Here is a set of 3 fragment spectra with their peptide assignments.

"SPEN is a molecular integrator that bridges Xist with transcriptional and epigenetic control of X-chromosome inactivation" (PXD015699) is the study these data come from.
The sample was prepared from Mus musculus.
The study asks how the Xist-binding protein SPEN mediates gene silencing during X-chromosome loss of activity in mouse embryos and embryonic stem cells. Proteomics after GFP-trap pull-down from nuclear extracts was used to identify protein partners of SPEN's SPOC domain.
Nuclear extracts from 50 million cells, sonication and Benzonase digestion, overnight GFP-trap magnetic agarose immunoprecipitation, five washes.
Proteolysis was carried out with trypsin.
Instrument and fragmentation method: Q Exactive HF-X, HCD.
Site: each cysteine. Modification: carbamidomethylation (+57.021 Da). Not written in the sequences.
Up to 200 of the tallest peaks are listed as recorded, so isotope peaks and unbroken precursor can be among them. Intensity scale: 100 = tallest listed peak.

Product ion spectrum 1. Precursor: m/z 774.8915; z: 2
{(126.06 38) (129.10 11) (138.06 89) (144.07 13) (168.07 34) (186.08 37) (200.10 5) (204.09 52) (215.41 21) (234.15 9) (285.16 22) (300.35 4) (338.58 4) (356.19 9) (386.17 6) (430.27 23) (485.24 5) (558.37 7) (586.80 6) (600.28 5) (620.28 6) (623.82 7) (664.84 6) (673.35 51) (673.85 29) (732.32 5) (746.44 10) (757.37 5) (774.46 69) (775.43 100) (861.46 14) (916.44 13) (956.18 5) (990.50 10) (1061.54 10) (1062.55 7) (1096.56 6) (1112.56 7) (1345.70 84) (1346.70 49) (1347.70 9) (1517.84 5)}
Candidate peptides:
#1 VGQAEDSTKPVSK with O-linked sugar of composition HexNAc1 (+203.079 Da) (unlocalised) | 0.90
Peak labels: ox HexNAc fragment 138.06, Y0 1345.70, ox HexNAc 204.09, Y0^2 673.35, Y0 iso1 1346.70, ox HexNAc-H2O 186.08, ox HexNAc-2H2O 168.07, Y0^2 iso1 673.85, y4 430.27, b3 285.16, y8 861.46, ox HexNAc fragment 144.07, b9 916.44, a2 129.10, y10 1061.54, y9 990.50, y7 746.44, b4 356.19, Y0 iso2 1347.70, y2 234.15, y10 iso1 1062.55, y5 558.37, b11 1112.56, y12^2 623.82, internal-GQAE 386.17, y11-NH3^2 586.80, b5 485.24, internal-QA 200.10

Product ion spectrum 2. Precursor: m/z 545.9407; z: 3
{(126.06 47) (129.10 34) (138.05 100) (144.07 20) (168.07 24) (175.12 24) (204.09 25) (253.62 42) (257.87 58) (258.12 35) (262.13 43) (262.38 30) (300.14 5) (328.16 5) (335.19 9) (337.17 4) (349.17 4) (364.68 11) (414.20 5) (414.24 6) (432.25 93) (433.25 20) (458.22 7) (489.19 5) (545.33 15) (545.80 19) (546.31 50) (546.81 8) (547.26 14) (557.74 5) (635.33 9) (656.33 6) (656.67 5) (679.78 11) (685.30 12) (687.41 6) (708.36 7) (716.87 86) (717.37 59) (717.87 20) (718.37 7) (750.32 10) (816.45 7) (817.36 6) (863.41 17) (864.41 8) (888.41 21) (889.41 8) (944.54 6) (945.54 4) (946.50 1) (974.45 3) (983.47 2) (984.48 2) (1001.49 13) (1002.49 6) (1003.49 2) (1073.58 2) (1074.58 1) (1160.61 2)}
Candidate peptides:
#1 TGNSEKEAALPSTK with O-linked sugar of composition HexNAc1 (+203.079 Da); the site is not settled | 0.90
Peak labels: ox HexNAc fragment 138.05, y4 432.25, Y0^2 716.87, Y0^2 iso1 717.37, y1-H2O 129.10, ox HexNAc 204.09, ox HexNAc-2H2O 168.07, b9 888.41, Y0^2 iso2 717.87, y4 iso1 433.25, ox HexNAc fragment 144.07, b10 1001.49, y3 335.19, b9 iso1 889.41, y8 816.45, Y0^2 iso3 718.37, y4-H2O 414.24, y7 687.41, y9 944.54, b10 iso1 1002.49, b5 489.19, y9 iso1 945.54, y10 1073.58, b10 iso2 1003.49, b10-H2O 983.47, b10-H2O iso1 984.48, y11 1160.61, y10 iso1 1074.58

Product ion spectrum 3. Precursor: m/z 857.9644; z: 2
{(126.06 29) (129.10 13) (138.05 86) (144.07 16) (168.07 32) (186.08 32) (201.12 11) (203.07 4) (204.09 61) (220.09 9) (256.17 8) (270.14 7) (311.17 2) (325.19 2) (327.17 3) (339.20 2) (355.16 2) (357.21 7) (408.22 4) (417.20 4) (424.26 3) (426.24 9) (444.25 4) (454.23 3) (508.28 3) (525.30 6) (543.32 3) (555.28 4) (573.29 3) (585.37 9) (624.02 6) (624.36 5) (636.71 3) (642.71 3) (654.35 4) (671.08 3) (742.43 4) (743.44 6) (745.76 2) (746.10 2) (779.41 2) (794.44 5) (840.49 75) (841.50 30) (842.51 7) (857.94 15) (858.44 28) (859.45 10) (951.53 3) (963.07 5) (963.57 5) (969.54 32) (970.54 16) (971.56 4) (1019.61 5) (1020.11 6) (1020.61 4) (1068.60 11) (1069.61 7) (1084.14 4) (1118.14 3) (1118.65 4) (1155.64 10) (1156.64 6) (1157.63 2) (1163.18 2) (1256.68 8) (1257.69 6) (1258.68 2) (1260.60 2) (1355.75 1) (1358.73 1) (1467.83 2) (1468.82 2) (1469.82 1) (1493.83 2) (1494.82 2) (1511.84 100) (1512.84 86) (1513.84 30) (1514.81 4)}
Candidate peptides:
#1 GVVTSVEPGTPTVLR, carrying O-linked sugar of composition HexNAc1 (+203.079 Da) at an undetermined site | 0.90
Peak labels: Y0 1511.84, Y0 iso1 1512.84, ox HexNAc fragment 138.05, y8 840.49, ox HexNAc 204.09, ox HexNAc-H2O 186.08, y9 969.54, ox HexNAc-2H2O 168.07, Y0 iso2 1513.84, y8 iso1 841.50, ox HexNAc fragment 144.07, y9 iso1 970.54, a2 129.10, y10 1068.60, internal-VT 201.12, y11 1155.64, b5-H2O 426.24, y5 585.37, y12 1256.68, b3 256.17, b4 357.21, y8 iso2 842.51, y10 iso1 1069.61, b6-H2O 525.30, y11 iso1 1156.64, y7 743.44, y12 iso1 1257.69, b7-H2O 654.35, b5 444.25, internal-TSVE 417.20, b6 543.32, y9-H2O 951.53, internal-PGTPT 454.23, b4-H2O 339.20, y11 iso2 1157.63, y12 iso2 1258.68, y13 1355.75